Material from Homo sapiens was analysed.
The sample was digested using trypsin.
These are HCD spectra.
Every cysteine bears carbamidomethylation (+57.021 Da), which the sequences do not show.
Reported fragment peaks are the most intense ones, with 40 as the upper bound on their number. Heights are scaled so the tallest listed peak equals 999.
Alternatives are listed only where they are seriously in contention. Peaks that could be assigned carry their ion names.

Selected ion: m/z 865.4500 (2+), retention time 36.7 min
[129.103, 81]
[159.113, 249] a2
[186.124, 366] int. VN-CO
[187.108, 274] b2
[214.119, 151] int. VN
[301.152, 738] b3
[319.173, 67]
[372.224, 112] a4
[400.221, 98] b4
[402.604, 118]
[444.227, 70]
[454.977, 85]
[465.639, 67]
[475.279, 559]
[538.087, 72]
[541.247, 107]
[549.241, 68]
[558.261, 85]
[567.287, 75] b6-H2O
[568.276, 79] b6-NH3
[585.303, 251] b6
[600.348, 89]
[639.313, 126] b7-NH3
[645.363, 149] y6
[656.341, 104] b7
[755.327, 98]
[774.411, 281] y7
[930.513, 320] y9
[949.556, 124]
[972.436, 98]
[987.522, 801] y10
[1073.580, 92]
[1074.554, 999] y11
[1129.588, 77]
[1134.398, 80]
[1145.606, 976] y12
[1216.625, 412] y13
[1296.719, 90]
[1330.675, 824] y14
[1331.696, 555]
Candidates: {"SVNVNAASGGVQ(+0.98)NSGIVR": 0.95}
PTMs: deamidation on Q12
Mass error: +5.8 ppm
Protein: Protein NEDD1 (NEDD1, Q8NHV4)
Position in protein: 325-342
Residues whose order the peaks leave open: S1-V2, G10-V11, N13-R18